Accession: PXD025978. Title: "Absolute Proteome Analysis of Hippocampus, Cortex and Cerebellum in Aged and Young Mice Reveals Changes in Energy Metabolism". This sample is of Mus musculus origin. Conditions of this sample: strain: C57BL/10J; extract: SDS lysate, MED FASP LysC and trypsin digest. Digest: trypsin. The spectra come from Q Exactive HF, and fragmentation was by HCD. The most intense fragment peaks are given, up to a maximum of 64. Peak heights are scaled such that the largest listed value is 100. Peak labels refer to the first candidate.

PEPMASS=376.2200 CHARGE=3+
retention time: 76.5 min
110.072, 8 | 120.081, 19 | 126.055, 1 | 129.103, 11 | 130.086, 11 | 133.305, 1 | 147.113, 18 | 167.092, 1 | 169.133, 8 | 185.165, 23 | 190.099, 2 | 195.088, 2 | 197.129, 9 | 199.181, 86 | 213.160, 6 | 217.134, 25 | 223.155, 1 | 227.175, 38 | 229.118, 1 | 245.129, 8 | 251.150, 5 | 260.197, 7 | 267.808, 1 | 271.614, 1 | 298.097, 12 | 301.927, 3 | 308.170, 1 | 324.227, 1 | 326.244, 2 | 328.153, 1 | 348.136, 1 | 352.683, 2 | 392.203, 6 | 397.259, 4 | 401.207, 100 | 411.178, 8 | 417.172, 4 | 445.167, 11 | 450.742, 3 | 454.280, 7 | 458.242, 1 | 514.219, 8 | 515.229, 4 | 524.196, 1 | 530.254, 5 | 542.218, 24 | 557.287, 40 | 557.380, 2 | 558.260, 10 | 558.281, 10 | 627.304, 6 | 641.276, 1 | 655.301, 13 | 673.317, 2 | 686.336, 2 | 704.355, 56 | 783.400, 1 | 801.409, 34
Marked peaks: 147.113: y1 | 260.197: y2 | 397.259: y3 | 454.280: y4 | 557.287: y5 | 704.355: y6 | 352.683: y6^2 | 801.409: y7 | 401.207: y7^2 | 267.808: y7^3 | 450.742: y8^2 | 227.175: b2 | 326.244: b3 | 129.103: y1-18 | 130.086: y1-17 | 199.181: a2 | 167.092: int GH-28 | 169.133: int VP-28 | 185.165: int IV-28 | 195.088: int GH | 197.129: int VP | 213.160: int IV | 217.134: int PF-28 | 223.155: int HI-28 | 245.129: int PF | 251.150: int HI | 298.097: int CGH | 308.170: int GHI | 348.136: int PFC | 411.178: int CGHI | 445.167: int FCGH | 542.218: int PFCGH | 655.301: int PFCGHI | 110.072: H immonium | 120.081: F immonium
Call: LIVPFCGHIK (prob. 99%)
Modified residues: none | Calculated mass: 1125.6369 Da | Mass error: +1.2 ppm | Neutral mass: 1125.638 Da | Order not shown by the fragments: none